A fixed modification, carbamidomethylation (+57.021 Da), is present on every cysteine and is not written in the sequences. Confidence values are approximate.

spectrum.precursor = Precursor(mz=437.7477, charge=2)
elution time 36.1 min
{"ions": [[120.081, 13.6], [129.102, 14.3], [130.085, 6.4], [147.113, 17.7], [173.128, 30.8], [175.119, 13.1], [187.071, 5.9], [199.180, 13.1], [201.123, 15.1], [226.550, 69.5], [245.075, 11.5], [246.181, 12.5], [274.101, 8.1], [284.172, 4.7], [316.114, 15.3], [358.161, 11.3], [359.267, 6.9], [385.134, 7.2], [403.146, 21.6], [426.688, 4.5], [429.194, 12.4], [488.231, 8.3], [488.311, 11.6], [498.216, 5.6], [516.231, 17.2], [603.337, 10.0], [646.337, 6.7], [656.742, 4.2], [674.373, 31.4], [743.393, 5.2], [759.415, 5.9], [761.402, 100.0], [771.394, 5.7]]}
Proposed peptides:
1) ISADELVK	99%
Modified residues: none | Molecular formula: C38H67N9O14 | Matched intensity: 68% | Backbone bonds with an ion: 7 of 7
Fragment ions: [(147.113, "y1+"), (246.181, "y2+"), (359.267, "y3+"), (488.311, "y4+"), (603.337, "y5+"), (674.373, "y6+"), (761.402, "y7+"), (201.123, "b2+"), (516.231, "b5+"), (129.102, "y1-H2O+"), (130.085, "y1-NH3+"), (743.393, "y7-H2O+"), (498.216, "b5-H2O+"), (173.128, "a2+"), (187.071, "internal-AD"), (245.075, "internal-DE"), (274.101, "internal-SAD"), (316.114, "internal-ADE"), (358.161, "internal-DEL"), (403.146, "internal-SADE")]

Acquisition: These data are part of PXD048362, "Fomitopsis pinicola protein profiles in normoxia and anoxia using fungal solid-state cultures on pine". Sample: Fomitopsis pinicola. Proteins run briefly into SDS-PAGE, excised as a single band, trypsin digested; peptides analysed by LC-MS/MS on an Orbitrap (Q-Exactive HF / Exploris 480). The digestion used trypsin. These spectra were measured on Orbitrap Exploris 480.